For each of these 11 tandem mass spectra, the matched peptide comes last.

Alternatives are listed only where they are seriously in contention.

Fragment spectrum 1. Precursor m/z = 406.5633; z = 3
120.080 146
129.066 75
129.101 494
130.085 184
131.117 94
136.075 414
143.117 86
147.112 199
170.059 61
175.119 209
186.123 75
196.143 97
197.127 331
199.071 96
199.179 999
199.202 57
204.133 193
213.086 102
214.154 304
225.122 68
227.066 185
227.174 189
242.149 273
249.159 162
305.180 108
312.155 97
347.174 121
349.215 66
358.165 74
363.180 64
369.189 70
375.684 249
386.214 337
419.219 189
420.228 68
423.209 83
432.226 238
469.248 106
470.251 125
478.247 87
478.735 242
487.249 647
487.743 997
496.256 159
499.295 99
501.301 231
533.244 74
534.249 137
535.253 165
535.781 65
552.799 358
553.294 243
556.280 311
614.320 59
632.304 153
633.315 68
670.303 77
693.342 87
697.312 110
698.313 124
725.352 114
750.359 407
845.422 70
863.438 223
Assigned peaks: [(147.112, "y1 +K"), (204.133, "y2 +G"), (305.180, "y3 +T"), (419.219, "y4 +N"), (556.280, "y5 +H"), (693.342, "y6 +H"), (347.174, "y6^2"), (750.359, "y7 +G"), (375.684, "y7^2"), (863.438, "y8 +I"), (432.226, "y8^2"), (496.256, "y9^2 +Q"), (552.799, "y10^2 +I"), (227.174, "b2 +II"), (129.101, "y1-H2O"), (130.085, "y1-NH3"), (186.123, "y2-H2O"), (845.422, "y8-H2O"), (487.249, "y9-H2O^2"), (487.743, "y9-NH3^2"), (199.179, "a2"), (214.154, "internal IQ-CO"), (242.149, "internal IQ")]
Shortlist: {"IIQIGHHNTGK": "99%"}

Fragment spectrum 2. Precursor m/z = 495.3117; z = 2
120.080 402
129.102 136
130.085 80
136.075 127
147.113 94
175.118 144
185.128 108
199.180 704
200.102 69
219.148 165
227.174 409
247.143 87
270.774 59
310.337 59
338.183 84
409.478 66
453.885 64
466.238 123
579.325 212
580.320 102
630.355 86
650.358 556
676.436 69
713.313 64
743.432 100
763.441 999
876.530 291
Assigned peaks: [(175.118, "y1 +R"), (338.183, "y2 +Y"), (466.238, "y3 +Q"), (579.325, "y4 +L"), (650.358, "y5 +A"), (763.441, "y6 +L"), (876.530, "y7 +L"), (227.174, "b2 +IL"), (199.180, "a2"), (185.128, "internal LA"), (136.075, "immonium Y")]
Shortlist: {"ILLALQYR": "99%"}

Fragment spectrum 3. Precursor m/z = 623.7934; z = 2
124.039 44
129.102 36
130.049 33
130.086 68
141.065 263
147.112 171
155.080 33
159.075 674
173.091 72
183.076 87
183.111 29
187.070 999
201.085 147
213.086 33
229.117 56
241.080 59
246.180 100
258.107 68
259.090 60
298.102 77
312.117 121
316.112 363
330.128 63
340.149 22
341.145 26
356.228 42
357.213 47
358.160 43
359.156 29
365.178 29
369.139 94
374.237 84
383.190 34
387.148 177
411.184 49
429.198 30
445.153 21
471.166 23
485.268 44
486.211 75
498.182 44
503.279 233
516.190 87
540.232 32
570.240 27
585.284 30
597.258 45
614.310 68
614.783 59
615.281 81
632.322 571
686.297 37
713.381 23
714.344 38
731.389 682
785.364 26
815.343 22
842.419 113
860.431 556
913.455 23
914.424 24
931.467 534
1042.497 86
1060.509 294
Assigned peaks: [(147.112, "y1 +K"), (246.180, "y2 +V"), (374.237, "y3 +Q"), (503.279, "y4 +E"), (632.322, "y5 +E"), (731.389, "y6 +V"), (860.431, "y7 +E"), (931.467, "y8 +A"), (1060.509, "y9 +E"), (187.070, "b2 +GE"), (316.112, "b3 +E"), (387.148, "b4 +A"), (516.190, "b5 +E"), (129.102, "y1-H2O"), (130.086, "y1-NH3"), (356.228, "y3-H2O"), (357.213, "y3-NH3"), (485.268, "y4-H2O"), (614.310, "y5-H2O"), (713.381, "y6-H2O"), (842.419, "y7-H2O"), (913.455, "y8-H2O"), (1042.497, "y9-H2O"), (298.102, "b3-H2O"), (369.139, "b4-H2O"), (498.182, "b5-H2O"), (159.075, "a2"), (359.156, "a4"), (614.783, "parent-H2O^2"), (615.281, "parent-NH3^2"), (173.091, "internal EA-CO"), (183.076, "internal EA-H2O"), (201.085, "internal EA"), (229.117, "internal EV"), (241.080, "internal EE-H2O"), (258.107, "internal EQ"), (259.090, "internal EE"), (312.117, "internal EEA-H2O"), (330.128, "internal EEA"), (340.149, "internal EVE-H2O"), (358.160, "internal EVE"), (429.198, "internal EAEV")]
Shortlist: {"GEEAEVEEQVK": "99%"}

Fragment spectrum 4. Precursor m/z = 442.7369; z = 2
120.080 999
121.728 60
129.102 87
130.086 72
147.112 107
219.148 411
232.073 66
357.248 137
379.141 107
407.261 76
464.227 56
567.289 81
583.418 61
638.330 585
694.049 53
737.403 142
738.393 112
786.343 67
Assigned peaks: [(147.112, "y1 +K"), (407.261, "y3 +FL"), (567.289, "y4 +C[Carbamidomethyl]"), (638.330, "y5 +A"), (737.403, "y6 +V"), (129.102, "y1-H2O"), (130.086, "y1-NH3"), (219.148, "a2"), (232.073, "internal AC[Carbamidomethyl]"), (379.141, "internal AC[Carbamidomethyl]F"), (120.080, "immonium F")]
Shortlist: {"FVAC[Carbamidomethyl]FLK": "99%"}

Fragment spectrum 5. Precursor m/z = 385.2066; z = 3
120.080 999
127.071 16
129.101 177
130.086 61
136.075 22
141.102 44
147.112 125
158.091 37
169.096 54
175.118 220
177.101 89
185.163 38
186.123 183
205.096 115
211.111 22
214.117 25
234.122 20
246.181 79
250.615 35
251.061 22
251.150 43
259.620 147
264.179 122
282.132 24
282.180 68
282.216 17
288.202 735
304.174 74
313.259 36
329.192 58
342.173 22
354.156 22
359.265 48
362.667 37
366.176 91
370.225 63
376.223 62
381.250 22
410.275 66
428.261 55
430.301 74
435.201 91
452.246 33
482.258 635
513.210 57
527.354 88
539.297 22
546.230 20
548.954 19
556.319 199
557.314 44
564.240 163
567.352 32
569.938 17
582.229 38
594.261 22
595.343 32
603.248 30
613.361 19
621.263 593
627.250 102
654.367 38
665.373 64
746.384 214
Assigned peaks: [(147.112, "y1 +K"), (246.181, "y2 +V"), (359.265, "y3 +L"), (430.301, "y4 +A"), (527.354, "y5 +P"), (264.179, "y5^2"), (251.150, "b2 +LH"), (366.176, "b3 +D"), (513.210, "b4 +M[Oxidation]"), (627.250, "b5 +N"), (129.101, "y1-H2O"), (130.086, "y1-NH3")]
Shortlist: {"LHDM[Oxidation]NPALVK": "90%"}

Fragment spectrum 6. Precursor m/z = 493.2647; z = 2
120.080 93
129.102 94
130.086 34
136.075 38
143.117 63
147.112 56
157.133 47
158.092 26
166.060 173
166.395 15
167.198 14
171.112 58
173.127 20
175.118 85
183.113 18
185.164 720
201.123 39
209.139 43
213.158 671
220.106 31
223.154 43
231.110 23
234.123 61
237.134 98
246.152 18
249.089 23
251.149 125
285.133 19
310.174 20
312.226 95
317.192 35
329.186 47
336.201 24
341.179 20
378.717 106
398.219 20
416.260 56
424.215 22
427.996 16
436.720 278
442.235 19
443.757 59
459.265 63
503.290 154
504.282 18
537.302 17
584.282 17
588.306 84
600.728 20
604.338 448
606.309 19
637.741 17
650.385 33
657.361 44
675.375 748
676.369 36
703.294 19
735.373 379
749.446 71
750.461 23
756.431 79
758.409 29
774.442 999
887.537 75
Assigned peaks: [(175.118, "y1 +R"), (459.265, "y4 +GLN"), (588.306, "y5 +E"), (735.373, "y6 +F"), (436.720, "y7^2 +H"), (251.149, "b2 +IH"), (398.219, "b3 +F"), (584.282, "b5 +EG"), (158.092, "y1-NH3"), (442.235, "y4-NH3"), (223.154, "a2"), (120.080, "immonium F")]
Shortlist: {"IHFEGLNR": "99%"}

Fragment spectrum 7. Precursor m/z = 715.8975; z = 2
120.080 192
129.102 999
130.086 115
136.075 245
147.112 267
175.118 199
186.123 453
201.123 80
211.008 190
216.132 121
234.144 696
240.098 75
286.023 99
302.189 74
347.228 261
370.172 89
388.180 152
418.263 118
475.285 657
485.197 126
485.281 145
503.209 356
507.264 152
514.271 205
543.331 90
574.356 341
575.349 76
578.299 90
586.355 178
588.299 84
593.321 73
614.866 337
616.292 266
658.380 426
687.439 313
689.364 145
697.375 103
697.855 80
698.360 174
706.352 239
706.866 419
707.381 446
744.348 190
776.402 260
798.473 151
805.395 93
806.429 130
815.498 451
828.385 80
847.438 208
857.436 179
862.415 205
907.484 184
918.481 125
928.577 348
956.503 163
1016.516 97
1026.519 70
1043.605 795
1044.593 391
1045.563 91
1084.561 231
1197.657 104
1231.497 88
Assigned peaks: [(147.112, "y1 +K"), (234.144, "y2 +S"), (347.228, "y3 +L"), (418.263, "y4 +A"), (475.285, "y5 +G"), (574.356, "y6 +V"), (687.439, "y7 +L"), (815.498, "y8 +Q"), (928.577, "y9 +I"), (1043.605, "y10 +D"), (586.355, "y11^2 +K"), (614.866, "y12^2 +G"), (658.380, "y13^2 +S"), (388.180, "b4"), (503.209, "b5 +D"), (616.292, "b6 +I"), (744.348, "b7 +Q"), (857.436, "b8 +L"), (956.503, "b9 +V"), (507.264, "b10^2 +G"), (1084.561, "b11 +A"), (1197.657, "b12 +L"), (129.102, "y1-H2O"), (130.086, "y1-NH3"), (216.132, "y2-H2O"), (798.473, "y8-NH3"), (370.172, "b4-H2O"), (485.197, "b5-H2O"), (588.299, "a6"), (707.381, "parent-NH3^2"), (186.123, "internal GK"), (201.123, "internal LS")]
Shortlist: {"DSGKDIQLVGALSK": "99%"}

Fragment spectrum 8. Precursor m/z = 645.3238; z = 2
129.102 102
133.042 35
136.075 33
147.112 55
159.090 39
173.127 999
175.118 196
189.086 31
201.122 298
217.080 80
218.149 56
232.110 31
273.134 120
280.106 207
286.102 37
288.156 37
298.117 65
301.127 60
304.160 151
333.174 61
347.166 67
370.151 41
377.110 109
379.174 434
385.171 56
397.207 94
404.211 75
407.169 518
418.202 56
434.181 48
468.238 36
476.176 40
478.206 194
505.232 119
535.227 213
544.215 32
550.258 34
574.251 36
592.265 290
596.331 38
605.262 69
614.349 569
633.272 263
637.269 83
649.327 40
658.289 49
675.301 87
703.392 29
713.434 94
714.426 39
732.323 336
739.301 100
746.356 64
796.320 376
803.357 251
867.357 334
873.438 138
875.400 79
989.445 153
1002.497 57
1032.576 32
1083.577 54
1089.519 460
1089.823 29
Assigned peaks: [(147.112, "y1 +K"), (218.149, "y2 +A"), (333.174, "y3 +D"), (404.211, "y4 +A"), (614.349, "y6 +PI"), (873.438, "y8 +C[Carbamidomethyl]V"), (1002.497, "y9 +E"), (1089.519, "y10 +S"), (201.122, "b2 +TV"), (288.156, "b3 +S"), (129.102, "y1-H2O"), (596.331, "y6-H2O"), (658.289, "b6-H2O"), (173.127, "a2"), (377.110, "internal SEC[Carbamidomethyl]"), (397.207, "internal PIAD"), (476.176, "internal VSEC[Carbamidomethyl]"), (133.042, "immonium C(cam)")]
Shortlist: {"TVSEC[Carbamidomethyl]VPIADAK": "99%"}

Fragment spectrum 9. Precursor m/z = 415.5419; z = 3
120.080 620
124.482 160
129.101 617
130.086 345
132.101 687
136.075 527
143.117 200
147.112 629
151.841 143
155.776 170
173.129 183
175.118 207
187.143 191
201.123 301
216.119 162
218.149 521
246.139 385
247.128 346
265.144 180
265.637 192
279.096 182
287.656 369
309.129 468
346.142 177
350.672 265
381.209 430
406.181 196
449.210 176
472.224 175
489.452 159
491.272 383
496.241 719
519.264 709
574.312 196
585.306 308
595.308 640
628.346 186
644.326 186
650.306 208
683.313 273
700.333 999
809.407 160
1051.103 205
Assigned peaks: [(147.112, "y1 +K"), (218.149, "y2 +A"), (381.209, "y3 +Y"), (496.241, "y4 +D"), (595.308, "y5 +V"), (309.129, "b3 +GNH"), (406.181, "b4 +P"), (519.264, "b5 +I"), (650.306, "b6 +M"), (129.101, "y1-H2O"), (130.086, "y1-NH3"), (201.123, "y2-NH3"), (491.272, "a5"), (346.142, "internal MVD"), (136.075, "immonium Y")]
Shortlist: {"GNHPIMVDYAK": "99%"}

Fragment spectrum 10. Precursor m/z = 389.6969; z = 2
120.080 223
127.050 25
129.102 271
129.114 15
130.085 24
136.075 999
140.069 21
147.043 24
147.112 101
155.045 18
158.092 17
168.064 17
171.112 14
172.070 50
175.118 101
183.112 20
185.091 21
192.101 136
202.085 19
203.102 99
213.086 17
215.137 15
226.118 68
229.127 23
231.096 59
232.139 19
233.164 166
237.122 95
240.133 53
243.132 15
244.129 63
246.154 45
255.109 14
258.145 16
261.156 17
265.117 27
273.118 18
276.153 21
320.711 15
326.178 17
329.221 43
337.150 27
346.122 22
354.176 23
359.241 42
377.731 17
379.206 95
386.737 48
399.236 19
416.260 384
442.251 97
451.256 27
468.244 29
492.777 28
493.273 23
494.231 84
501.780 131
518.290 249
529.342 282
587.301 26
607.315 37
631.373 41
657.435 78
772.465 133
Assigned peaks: [(175.118, "y1 +R"), (232.139, "y2 +G"), (379.206, "y3 +F"), (494.231, "y4 +D"), (607.315, "y5 +I"), (172.070, "b2 +GN"), (158.092, "y1-NH3"), (155.045, "b2-NH3"), (120.080, "immonium F"), (129.114, "immonium R")]
Shortlist: {"GNIDFGR": "90%"}

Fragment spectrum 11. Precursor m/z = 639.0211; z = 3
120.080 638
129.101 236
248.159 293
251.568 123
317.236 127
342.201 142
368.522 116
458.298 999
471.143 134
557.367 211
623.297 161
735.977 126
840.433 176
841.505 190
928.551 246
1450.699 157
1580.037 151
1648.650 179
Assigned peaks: [(248.159, "y2 +TK"), (458.298, "y4 +PI"), (557.367, "y5 +V"), (841.505, "y8 +GNL"), (928.551, "y9 +S"), (840.433, "b7"), (623.297, "b11^2"), (129.101, "y1-H2O"), (120.080, "immonium F")]
Shortlist: {"GKHQFLEFSGNLVPITK": "90%"}

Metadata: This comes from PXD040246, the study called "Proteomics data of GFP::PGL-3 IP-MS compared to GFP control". Taxon: Caenorhabditis elegans. Sample conditions: material: embryos; treatment: heat stress (26 °C); extract: GFP-Trap immunoprecipitation. Proteins were cut into peptides with trypsin. Acquired on Orbitrap Exploris 480 with HCD.